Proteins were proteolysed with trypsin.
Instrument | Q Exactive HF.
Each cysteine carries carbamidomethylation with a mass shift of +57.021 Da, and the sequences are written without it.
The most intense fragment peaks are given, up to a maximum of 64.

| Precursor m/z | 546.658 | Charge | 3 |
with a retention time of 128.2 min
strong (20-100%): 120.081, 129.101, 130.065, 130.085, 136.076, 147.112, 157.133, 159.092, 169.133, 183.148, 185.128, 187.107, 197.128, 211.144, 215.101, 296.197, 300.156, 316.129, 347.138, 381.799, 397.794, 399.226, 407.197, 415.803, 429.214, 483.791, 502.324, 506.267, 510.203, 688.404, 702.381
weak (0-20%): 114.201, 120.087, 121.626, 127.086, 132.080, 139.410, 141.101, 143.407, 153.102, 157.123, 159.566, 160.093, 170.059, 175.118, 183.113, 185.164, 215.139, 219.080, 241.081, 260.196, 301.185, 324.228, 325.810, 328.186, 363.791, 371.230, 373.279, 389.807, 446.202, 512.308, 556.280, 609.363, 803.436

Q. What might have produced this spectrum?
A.
1) AIDVIPLLTPVVMEK: 99%

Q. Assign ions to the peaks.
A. 147.112 = y1, 407.197 = y3, 506.267 = y4, 702.381 = y6, 803.436 = y7, 185.128 = b2, 300.156 = b3, 399.226 = b4, 512.308 = b5, 609.363 = b6, 129.101 = y1-H2O, 130.085 = y1-NH3, 157.133 = a2, 371.230 = a4, 296.197 = internal PVV, 324.228 = internal IPL, 328.186 = internal IDV, 556.280 = internal PVVME
Apparently also in the isolation window: M(+15.99)AQYAEELWELLK, charge 3, m/z 547.27; its peaks: 219.080 = b2, 260.196 = y2, 347.138 = b3, 373.279 = y3, 502.324 = y4, 510.203 = b4, 688.404 = y5